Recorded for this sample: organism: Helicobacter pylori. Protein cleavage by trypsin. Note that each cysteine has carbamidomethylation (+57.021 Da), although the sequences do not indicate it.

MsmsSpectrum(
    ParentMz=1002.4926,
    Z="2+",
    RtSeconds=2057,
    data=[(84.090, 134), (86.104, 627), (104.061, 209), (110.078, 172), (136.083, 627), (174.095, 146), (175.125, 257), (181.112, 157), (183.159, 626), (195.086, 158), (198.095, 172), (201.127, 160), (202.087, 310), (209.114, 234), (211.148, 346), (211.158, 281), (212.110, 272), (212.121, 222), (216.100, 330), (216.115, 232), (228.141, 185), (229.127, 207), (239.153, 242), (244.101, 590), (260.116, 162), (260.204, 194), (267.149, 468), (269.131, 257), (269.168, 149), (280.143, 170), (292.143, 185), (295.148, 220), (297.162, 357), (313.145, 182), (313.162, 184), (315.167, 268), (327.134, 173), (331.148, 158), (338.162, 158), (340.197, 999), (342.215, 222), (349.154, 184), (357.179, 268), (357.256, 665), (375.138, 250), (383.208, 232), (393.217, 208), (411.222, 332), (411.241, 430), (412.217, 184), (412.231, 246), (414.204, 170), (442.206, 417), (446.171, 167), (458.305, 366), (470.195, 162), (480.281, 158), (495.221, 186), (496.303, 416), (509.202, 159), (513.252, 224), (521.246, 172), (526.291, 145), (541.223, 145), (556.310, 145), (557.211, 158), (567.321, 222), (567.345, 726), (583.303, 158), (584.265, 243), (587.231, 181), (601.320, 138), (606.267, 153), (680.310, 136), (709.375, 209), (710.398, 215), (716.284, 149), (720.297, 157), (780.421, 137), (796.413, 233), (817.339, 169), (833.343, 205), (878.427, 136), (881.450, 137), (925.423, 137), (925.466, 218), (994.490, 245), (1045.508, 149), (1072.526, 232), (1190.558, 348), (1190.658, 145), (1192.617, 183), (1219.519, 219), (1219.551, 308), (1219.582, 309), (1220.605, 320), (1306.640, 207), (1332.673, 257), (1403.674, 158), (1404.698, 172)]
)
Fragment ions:
- y4, 496.30
- y5, 567.35
- y7, 796.41
- y8, 925.47
- y9, 1072.53
- y10, 1219.58
- y11, 1332.67
- b4, 357.18
- y3-NH3, 342.22
- b6-H2O, 583.30
- a2, 201.13
Possible identities:
* LDAGMLAIFFENDAHALR: 0.90
Formula: C90H138N24O26S
Calculated mass: 2002.9935 Da
Share of listed intensity explained: 13%
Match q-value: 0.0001
Measured neutral mass: 2002.971 Da